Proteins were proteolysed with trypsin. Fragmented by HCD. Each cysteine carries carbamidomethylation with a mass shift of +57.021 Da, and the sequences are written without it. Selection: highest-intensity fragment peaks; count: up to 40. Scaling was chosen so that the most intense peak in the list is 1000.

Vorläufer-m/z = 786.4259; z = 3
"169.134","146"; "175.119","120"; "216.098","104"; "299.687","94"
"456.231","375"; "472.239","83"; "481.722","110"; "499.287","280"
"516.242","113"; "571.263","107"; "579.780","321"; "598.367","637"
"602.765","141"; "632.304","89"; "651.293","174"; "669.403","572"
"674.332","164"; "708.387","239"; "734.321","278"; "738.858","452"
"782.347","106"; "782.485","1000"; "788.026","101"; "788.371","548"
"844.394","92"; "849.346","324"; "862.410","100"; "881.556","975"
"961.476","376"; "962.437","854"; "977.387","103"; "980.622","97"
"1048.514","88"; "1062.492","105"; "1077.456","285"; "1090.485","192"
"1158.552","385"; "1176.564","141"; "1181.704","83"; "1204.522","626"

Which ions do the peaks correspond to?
[(175.119, "y1"), (216.098, "int. SQ"), (299.687, "y6^2+"), (472.239, "b9-H2O^2+"), (516.242, "b10-NH3^2+"), (579.780, "b11-H2O^2+"), (598.367, "y6"), (632.304, "b12^2+"), (669.403, "y7"), (674.332, "b6"), (738.858, "b14^2+"), (782.485, "y8"), (844.394, "b8-H2O"), (862.410, "b8"), (881.556, "y9"), (961.476, "b9"), (980.622, "y10"), (1048.514, "b10"), (1158.552, "b11-H2O"), (1176.564, "b11"), (1181.704, "y12")]

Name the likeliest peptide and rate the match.
REGM(ox)LASTVSQSNVVIAPAAIAR 0.99

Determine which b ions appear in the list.
b6, b8, b9, b10, b11, b12 and b14.

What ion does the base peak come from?
m/z 782.485 is assigned as y8, that is, the last 8 residues (IAPAAIAR), charge 1+.

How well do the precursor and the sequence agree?
Calc. m/z 786.4250, error +1.1 ppm.